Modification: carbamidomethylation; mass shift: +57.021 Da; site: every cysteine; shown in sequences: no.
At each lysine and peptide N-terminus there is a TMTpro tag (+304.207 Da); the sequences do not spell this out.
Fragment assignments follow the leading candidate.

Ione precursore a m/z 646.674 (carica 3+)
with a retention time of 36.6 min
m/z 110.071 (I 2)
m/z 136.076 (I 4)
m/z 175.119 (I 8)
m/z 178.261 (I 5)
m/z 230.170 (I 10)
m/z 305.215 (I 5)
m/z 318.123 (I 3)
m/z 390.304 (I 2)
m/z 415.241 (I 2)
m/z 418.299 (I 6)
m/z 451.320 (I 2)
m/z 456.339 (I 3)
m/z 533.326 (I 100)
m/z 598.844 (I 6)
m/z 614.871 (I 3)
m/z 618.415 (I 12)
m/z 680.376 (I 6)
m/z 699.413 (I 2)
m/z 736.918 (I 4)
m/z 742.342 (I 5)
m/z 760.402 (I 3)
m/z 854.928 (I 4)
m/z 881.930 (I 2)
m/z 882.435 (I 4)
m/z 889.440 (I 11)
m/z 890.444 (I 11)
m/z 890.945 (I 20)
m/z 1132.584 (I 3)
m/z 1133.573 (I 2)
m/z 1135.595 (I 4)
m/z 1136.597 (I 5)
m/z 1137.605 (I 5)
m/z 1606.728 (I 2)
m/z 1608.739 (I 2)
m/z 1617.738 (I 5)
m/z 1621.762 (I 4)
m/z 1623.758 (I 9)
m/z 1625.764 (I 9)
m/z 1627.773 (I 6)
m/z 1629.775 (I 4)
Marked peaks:
| m/z | ion |
|---|---|
| 175.12 | y1 |
| 742.34 | y5 |
| 598.84 | b5 2+ |
| 680.38 | b6 2+ |
| 736.92 | b7 2+ |
| 318.12 | y2-NH3 |
| 136.08 | immonium Y |
| 305.22 | intact tag |
Likeliest peptide: NESKEYLMCR
How sure: 0.90
Also possible: none close
PTMs: only the fixed ones; Chemical formula: C70[13C]14H138N18[15N]4O25S2; Bond coverage: 4 of 9; Observed mass: 1937.000 Da

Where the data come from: Species sampled: Mus musculus. Protease: trypsin. Run on Orbitrap Fusion Lumos, fragmented with HCD.